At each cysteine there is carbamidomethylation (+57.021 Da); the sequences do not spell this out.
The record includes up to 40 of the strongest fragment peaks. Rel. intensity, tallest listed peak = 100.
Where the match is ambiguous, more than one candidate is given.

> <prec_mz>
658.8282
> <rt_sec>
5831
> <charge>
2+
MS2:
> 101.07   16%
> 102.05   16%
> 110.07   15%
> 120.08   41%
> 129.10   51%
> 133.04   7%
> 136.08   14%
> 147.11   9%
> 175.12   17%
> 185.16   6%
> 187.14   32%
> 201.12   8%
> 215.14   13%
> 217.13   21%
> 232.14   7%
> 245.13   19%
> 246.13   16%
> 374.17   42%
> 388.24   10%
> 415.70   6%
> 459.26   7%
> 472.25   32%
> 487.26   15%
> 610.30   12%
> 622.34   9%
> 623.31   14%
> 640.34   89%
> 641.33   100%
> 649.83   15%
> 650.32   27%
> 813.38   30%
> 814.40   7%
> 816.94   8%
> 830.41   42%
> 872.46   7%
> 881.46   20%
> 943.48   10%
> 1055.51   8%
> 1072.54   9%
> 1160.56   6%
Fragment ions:
175.12	y1
232.14	y2
388.24	y3
830.41	y7
415.70	y7++
943.48	y8
472.25	y8++
1072.54	y9
610.30	y10++
245.13	b2
374.17	b3
487.26	b4
813.38	y7-NH3
1055.51	y9-NH3
217.13	a2
459.26	a4
649.83	precursor-H2O++
650.32	precursor-NH3++
102.05	imm(E)
120.08	imm(F)
Candidate: PFELPSEERGR [90%]
PTMs: none; Elemental formula: C57H89N17O19; Calculated mass: 1315.6521 Da; Precursor mass error: -7.8 ppm; Matched intensity: 46%; Bond coverage: 7 of 10; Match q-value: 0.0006; Measured neutral mass: 1315.642 Da; Termini: one end was not made by the enzyme; Order not shown by the fragments: P5-E8

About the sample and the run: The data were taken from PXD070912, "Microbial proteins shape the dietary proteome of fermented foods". enzyme=trypsin. These are HCD spectra acquired on Orbitrap Exploris 480.